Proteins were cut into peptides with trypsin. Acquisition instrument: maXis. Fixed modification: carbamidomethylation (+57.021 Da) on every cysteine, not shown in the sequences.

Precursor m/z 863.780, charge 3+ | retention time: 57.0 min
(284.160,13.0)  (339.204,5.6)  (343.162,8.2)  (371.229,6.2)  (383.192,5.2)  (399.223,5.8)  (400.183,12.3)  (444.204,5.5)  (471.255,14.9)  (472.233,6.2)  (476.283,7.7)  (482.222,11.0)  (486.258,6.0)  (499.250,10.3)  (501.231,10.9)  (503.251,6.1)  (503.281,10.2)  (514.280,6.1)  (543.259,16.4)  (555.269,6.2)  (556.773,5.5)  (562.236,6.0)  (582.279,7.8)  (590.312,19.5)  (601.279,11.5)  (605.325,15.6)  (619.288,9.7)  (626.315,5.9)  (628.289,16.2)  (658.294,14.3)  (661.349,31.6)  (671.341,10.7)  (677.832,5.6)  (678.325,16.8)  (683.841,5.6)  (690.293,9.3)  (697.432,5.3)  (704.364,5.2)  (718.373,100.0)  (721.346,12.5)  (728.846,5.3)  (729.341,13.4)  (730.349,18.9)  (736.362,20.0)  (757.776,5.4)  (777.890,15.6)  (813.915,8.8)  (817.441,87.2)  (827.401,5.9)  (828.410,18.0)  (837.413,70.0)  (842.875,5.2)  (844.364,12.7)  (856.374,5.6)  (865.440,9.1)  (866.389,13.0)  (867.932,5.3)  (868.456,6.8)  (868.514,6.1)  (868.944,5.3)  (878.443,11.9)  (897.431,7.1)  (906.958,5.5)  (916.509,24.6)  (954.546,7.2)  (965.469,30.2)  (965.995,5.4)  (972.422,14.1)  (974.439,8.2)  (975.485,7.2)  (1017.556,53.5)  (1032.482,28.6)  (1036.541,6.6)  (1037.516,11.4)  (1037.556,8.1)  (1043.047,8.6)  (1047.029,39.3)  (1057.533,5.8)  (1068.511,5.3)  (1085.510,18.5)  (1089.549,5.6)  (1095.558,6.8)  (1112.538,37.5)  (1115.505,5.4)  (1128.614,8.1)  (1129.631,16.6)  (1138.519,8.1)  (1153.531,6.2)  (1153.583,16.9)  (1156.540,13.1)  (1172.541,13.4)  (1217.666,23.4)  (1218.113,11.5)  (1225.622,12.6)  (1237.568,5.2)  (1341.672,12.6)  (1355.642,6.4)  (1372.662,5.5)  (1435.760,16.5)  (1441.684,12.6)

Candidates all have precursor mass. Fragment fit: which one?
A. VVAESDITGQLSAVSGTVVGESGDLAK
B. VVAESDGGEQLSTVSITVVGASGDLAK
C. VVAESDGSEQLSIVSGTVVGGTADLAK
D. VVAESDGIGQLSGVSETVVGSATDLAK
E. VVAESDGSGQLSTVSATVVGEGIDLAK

B: VVAESDGGEQLSTVSITVVGASGDLAK. b and y ions matched to peaks: 5 for A, 17 for B, 5 for C, 6 for D and 4 for E.

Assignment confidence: 99%
What each peak is: y(8) at 718.373, y(9) at 817.441, y(11) at 1017.556, y(7) at 661.349, y(10) at 916.509, y(13) at 1217.666, y(6) at 590.312, b(11) at 1085.510, b(7) at 658.294, b(10) at 972.422, b(12) at 1172.541, b(9) at 844.364, b(15)-H2O at 1441.684, b(6) at 601.279, y(5) at 503.281, b(14)-NH3 at 1355.642, a(4) at 371.229, b(5) at 486.258, b(4) at 399.223, b(14) at 1372.662
Likely co-fragmented peptide: GVENVYTQHQPLLFQTMESITR/3 at m/z 864.44, with b(4) at 400.183, y(4) at 476.283, b(5) at 499.250, y(5) at 605.325, y(6) at 736.362, y(7) at 837.413, y(8) at 965.469, y(9) at 1112.538, b(10) at 1156.540, y(10) at 1225.622, y(12) at 1435.760